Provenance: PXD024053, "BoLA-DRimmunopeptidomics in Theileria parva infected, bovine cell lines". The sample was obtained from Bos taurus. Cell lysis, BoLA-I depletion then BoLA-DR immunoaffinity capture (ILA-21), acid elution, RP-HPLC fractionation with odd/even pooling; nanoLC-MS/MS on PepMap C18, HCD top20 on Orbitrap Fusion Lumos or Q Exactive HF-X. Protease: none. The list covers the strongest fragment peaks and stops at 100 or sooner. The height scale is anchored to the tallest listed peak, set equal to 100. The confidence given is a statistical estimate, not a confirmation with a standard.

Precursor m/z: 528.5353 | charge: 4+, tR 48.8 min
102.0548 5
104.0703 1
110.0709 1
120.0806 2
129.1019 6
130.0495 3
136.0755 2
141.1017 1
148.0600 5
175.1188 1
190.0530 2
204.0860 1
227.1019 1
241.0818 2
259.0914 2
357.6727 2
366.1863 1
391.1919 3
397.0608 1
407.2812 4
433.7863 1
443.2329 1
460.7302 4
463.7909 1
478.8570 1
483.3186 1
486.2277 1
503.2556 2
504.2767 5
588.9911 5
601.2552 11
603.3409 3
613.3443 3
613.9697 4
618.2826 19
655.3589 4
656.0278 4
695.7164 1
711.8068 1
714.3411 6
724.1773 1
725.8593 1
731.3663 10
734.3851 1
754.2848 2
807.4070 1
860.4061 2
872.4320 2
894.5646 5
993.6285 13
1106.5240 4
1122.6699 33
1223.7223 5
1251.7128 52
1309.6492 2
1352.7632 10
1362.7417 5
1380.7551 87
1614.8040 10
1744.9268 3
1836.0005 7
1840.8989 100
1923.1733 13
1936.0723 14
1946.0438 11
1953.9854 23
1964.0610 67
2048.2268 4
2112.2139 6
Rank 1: LNRRIQLVEEELDRAQE (99%)
Modified residues: none | Elemental formula: C88H151N29O31 | Monoisotopic mass: 2110.1131 Da | Precursor error: -0.5 ppm | Share of listed intensity explained: 62% | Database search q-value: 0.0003 | Order not fixed by the main ion series: L1-L7
Explained peaks: imm E 102.0548, y1-18 130.0495, y1 148.0600, y2-17 259.0914, y6-17(2+) 357.6727, y6(2+) 366.1863, y4-17 486.2277, y4 503.2556, b14(3+) 588.9911, y5-17 601.2552, y5 618.2826, b16(3+) 655.3589, y6-17 714.3411, y6 731.3663, y7 860.4061, b7 894.5646, b8 993.6285, b9 1122.6699, a10 1223.7223, b10 1251.7128, a11 1352.7632, b11-18 1362.7417, b11 1380.7551, b15 1836.0005, a16 1936.0723, b16-18 1946.0438, b16 1964.0610